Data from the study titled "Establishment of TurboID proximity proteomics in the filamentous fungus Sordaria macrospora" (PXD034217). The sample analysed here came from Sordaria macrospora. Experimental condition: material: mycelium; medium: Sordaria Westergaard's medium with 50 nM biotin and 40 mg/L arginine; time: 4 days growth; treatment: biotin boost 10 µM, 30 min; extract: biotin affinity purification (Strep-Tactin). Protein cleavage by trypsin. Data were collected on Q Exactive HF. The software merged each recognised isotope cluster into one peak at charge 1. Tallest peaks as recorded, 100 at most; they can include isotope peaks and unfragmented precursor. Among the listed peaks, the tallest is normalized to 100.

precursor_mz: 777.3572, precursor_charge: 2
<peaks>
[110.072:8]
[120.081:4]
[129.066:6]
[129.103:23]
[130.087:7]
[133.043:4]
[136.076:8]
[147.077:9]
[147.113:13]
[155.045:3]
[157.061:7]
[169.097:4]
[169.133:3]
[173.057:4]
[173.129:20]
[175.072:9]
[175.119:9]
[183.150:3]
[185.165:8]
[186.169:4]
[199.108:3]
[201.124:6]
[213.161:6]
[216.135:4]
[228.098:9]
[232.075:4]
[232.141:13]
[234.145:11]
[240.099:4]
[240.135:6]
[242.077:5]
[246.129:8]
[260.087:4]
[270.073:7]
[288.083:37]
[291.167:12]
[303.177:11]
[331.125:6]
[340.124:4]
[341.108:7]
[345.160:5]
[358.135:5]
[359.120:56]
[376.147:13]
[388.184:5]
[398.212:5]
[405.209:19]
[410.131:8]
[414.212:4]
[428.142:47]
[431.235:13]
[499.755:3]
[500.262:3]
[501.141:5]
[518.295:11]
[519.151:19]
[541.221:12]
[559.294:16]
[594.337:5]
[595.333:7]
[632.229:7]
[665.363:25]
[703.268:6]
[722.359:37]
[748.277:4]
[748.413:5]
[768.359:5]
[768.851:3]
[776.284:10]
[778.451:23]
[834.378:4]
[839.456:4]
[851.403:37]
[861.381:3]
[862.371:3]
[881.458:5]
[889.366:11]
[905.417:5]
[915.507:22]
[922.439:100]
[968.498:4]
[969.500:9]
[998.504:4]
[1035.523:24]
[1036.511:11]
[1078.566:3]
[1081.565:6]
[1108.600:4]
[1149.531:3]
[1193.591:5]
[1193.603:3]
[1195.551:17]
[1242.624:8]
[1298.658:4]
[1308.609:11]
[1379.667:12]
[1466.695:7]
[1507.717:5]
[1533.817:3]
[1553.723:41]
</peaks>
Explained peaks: [(110.072, "immonium H"), (120.081, "immonium F"), (129.103, "y1-H2O+"), (130.087, "y1-NH3+"), (136.076, "immonium Y"), (147.077, "a2+"), (147.113, "y1+"), (157.061, "b2-H2O+"), (175.072, "b2+"), (216.135, "y2-H2O+"), (228.098, "b3-H2O+"), (234.145, "y2+"), (291.167, "y3+"), (388.184, "y4-NH3+"), (405.209, "y4+"), (414.212, "internal YHL"), (518.295, "y5+"), (665.363, "y6+"), (768.359, "p-H2O++"), (768.851, "p-NH3++"), (861.381, "a8+"), (889.366, "b8+"), (915.507, "y8+"), (1078.566, "y9+"), (1149.531, "b10+"), (1193.591, "y10+"), (1308.609, "y11+"), (1379.667, "y12+"), (1466.695, "y13+"), (1553.723, "p+")]
Best candidate: SSADS[+27.9949]YHLFINGSK
Conf.: 0.90
Mods: formylation on S5; Chemical formula: C68H100N18O24; Precursor error: -10.3 ppm; Explained intensity: 29%; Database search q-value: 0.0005; From protein: Biotin carboxylase (SMACR_09567, A0A8S8ZG96); Measured neutral mass: 1552.700 Da